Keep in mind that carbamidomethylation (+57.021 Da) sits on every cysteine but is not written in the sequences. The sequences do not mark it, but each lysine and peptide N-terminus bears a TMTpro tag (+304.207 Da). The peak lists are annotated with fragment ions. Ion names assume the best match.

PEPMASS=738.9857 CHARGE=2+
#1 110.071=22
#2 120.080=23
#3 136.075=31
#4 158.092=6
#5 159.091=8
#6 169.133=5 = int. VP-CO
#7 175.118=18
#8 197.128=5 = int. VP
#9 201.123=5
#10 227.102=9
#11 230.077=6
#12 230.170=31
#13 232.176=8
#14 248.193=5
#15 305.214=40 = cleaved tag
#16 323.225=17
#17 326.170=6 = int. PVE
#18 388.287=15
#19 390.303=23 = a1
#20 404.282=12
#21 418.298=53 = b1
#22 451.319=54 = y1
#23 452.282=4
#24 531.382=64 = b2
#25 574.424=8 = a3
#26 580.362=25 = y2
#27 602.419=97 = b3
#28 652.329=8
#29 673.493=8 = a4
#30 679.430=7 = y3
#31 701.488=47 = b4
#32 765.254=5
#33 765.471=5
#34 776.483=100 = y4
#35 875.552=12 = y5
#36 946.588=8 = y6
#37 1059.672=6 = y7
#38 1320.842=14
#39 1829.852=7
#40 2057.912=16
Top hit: LLAVPVEK [99%]
Mass error: -0.3 ppm; Share of listed intensity explained: 67%; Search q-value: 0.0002; Source protein: WD repeat and HMG-box DNA-binding protein 1 (Wdhd1, P59328); Location: 201-208; Order taken from the database: none

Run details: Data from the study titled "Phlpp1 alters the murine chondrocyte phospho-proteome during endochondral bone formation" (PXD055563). This sample is of Mus musculus origin. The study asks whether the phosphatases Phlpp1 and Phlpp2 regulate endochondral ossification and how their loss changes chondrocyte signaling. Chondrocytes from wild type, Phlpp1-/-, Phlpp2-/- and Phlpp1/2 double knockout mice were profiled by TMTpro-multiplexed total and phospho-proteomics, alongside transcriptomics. Sample details: material: chondrocytes; extract: total protein (unenriched); fraction: 07. Digestion: trypsin. Run on Orbitrap Fusion Lumos.